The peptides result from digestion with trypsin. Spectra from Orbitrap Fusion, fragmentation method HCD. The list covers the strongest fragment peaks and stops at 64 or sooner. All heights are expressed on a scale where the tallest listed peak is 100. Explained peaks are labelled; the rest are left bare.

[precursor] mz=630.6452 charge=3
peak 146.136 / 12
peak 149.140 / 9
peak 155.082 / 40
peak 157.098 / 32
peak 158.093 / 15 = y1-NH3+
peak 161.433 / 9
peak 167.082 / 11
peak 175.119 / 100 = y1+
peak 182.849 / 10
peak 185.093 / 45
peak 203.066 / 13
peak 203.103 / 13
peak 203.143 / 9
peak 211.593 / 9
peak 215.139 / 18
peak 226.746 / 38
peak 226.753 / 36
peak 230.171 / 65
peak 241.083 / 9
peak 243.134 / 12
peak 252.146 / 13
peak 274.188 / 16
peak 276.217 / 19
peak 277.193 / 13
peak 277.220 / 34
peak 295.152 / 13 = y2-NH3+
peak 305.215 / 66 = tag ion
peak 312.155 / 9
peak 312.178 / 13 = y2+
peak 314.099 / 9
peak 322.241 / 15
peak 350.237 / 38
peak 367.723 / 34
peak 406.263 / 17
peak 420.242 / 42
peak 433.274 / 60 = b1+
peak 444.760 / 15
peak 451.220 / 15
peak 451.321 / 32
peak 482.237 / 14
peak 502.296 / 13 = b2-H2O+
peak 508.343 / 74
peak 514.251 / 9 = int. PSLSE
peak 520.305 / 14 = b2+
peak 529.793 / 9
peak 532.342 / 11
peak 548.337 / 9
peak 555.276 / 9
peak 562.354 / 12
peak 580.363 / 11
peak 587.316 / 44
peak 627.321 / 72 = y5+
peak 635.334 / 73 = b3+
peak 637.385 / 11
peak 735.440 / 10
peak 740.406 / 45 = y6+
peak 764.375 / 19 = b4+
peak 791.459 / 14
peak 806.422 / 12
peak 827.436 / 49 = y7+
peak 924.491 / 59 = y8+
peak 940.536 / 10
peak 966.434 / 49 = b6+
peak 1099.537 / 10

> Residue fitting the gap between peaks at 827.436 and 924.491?
A residue mass of 97.053, that of proline (P), matches the observed gap of 97.055.

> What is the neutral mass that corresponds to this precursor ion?
The value is 1888.914 Da, the product of (m/z − 1.00728) and 3.

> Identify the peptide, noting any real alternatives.
[TMTpro]-QSDESDPSLSEVHR 99%

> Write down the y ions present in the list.
y1, y2, y5, y6, y7 and y8.

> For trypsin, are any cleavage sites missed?
The peptide contains none.

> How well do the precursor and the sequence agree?
Theory gives m/z 630.6435; the error is then +2.7 ppm.

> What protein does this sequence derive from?
Kinesin family member 21A (Predicted), isoform CRA_a (Kif21a_predicted, A6K7Q3), residues 1242 to 1255.